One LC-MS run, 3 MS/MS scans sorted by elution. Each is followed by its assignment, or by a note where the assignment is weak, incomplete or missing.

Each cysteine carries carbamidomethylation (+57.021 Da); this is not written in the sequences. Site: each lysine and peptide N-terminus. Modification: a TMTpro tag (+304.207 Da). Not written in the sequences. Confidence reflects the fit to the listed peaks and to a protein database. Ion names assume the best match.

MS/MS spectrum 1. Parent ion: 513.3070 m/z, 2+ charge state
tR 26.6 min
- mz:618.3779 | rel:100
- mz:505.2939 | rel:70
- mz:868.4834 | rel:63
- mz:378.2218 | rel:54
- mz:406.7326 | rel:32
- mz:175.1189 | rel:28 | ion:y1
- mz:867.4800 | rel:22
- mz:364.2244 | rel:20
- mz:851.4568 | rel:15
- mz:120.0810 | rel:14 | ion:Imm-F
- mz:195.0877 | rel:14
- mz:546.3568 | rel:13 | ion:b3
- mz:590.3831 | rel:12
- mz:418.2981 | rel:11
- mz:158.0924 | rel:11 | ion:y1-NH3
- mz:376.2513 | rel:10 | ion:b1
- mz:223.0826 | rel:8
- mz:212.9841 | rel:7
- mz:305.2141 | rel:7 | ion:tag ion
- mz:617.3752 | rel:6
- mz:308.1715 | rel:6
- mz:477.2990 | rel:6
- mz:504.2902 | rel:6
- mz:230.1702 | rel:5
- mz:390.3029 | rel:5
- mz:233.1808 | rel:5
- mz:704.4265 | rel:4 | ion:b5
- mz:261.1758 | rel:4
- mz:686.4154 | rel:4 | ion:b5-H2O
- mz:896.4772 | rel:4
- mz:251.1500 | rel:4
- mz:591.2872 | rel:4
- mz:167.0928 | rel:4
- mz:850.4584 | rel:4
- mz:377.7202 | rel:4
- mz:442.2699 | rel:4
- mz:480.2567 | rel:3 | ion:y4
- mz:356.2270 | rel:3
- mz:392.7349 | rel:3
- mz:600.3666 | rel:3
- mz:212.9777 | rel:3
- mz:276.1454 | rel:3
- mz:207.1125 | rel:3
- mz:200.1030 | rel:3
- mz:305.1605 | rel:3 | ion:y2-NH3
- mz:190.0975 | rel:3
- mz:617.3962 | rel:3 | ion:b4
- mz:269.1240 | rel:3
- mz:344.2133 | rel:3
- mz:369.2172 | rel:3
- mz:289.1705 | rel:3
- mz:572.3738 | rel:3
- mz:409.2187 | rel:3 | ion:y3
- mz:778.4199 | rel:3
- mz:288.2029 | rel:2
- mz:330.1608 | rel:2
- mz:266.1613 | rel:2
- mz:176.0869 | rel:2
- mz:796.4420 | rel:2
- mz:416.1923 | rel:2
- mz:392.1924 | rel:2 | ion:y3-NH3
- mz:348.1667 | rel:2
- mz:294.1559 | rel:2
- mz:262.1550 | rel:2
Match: AGLASFR
How sure: moderate, 65%
Close rivals: something unlisted (very low, 35%)

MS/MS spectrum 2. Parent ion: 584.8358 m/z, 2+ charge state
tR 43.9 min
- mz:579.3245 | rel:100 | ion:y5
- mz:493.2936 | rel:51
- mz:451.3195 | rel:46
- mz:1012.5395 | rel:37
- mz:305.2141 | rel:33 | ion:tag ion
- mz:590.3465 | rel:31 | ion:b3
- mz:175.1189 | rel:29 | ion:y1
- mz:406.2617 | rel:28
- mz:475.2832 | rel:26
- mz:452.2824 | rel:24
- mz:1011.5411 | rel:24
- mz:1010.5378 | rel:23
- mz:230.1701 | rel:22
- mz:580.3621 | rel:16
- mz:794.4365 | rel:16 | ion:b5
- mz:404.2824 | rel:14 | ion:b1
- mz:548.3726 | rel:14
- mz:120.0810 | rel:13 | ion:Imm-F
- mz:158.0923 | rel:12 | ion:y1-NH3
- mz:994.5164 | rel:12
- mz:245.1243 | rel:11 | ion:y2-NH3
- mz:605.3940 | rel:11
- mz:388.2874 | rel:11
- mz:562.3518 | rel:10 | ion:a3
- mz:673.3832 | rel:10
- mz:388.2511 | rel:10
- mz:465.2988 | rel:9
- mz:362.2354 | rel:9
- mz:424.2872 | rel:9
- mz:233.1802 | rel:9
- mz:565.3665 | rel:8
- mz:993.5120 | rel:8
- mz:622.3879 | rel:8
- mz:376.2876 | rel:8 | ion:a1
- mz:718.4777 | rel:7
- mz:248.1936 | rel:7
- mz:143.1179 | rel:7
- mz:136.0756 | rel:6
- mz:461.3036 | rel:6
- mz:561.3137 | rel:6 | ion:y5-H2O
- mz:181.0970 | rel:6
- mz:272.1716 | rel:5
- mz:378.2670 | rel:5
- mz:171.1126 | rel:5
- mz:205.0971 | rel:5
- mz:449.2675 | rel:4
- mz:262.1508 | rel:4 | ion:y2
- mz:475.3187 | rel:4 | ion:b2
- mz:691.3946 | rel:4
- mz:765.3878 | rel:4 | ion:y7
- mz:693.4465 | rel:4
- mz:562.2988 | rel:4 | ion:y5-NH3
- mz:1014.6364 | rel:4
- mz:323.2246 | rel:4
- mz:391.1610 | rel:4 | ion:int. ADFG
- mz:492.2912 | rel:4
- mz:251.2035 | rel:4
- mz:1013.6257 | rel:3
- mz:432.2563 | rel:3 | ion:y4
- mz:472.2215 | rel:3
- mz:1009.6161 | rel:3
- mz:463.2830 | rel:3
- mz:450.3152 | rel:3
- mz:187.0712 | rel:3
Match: VADFGLSR
How sure: high, 95%
Modified residues: only the fixed ones

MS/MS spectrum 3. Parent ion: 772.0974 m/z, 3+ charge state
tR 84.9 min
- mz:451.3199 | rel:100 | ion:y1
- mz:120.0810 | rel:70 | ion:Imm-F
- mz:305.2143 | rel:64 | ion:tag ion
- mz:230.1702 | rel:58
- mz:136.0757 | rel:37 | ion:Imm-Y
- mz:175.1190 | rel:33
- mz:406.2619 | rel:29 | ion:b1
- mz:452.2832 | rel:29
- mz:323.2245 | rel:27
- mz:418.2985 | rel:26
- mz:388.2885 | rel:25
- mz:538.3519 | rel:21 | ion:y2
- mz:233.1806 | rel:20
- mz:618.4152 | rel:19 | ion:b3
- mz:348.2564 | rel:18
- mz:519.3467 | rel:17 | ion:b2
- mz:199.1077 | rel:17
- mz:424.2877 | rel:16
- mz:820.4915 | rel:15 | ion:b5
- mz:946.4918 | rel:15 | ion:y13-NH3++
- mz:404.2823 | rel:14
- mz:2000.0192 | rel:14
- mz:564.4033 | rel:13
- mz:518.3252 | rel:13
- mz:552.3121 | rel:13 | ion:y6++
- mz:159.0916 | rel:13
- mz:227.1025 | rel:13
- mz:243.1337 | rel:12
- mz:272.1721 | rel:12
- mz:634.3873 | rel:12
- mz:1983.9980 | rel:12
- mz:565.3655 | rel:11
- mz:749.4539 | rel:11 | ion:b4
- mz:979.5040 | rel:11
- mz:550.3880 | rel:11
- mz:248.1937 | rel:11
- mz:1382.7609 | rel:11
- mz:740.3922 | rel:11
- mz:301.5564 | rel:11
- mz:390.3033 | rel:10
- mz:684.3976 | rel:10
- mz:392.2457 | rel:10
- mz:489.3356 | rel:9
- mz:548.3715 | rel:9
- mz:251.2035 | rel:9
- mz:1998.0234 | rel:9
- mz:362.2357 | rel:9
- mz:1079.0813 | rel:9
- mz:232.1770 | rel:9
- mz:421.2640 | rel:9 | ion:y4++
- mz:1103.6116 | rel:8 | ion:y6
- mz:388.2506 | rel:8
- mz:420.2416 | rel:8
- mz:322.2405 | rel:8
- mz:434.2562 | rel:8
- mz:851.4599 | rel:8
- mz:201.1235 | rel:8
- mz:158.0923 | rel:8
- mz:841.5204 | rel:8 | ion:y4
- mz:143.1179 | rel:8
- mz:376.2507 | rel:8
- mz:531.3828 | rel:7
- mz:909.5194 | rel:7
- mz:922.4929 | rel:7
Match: TLVMAIYDFDRFSK
How sure: very high, 98%
Modified residues: only the fixed ones

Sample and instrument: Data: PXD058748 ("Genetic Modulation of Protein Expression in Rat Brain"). Sample species: Rattus norvegicus. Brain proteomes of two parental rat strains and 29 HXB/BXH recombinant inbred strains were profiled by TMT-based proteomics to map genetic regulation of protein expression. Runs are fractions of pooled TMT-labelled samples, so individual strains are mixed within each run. Experimental condition: material: whole brain. The sample was digested using trypsin. The spectra come from Orbitrap Fusion, and fragmentation was by HCD.